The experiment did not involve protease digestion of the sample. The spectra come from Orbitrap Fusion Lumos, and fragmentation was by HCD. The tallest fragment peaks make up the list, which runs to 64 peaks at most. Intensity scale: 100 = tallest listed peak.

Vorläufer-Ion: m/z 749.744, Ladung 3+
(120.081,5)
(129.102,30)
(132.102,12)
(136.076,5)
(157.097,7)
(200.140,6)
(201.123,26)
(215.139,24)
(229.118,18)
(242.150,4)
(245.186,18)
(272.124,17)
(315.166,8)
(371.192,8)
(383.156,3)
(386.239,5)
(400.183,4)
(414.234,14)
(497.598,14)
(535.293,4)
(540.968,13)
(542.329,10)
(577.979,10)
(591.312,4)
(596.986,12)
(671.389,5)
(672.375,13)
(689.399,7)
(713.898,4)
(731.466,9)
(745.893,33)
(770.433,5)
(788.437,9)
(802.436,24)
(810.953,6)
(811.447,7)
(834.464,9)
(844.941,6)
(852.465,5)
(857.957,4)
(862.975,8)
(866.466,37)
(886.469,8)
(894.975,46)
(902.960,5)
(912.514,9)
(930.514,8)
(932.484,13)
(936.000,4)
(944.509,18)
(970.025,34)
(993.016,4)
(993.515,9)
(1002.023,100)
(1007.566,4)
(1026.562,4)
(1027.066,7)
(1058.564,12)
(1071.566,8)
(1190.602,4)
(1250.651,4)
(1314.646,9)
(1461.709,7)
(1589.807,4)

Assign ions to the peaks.
132.102 → y1 +L
245.186 → y2 +L
200.140 → b2 +AK
315.166 → b3 +D
414.234 → b4 +V
542.329 → b5 +K
689.399 → b6 +F
932.484 → b9 +GAD
672.375 → b13++
745.893 → b14++ +M[Oxidation]
802.436 → b15++ +L
866.466 → b16++ +Q
894.975 → b17++ +G
944.509 → b18++ +V
1002.023 → b19++ +D
1058.564 → b20++ +L
886.469 → y8-H2O
1071.566 → y10-NH3
844.941 → y16-NH3++
671.389 → b6-H2O
857.957 → b16-NH3++
936.000 → b18-NH3++
993.016 → b19-H2O++
993.515 → b19-NH3++
386.239 → a4
129.102 → internal-GV-CO
157.097 → internal-GV
201.123 → internal-DL-CO
229.118 → internal-DL
242.150 → internal-LQ
272.124 → internal-GVD
400.183 → internal-QGVD
120.081 → Imm-F

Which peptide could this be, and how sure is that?
AKDVKFGADARALM[Oxidation]LQGVDLL (confidence 0.99)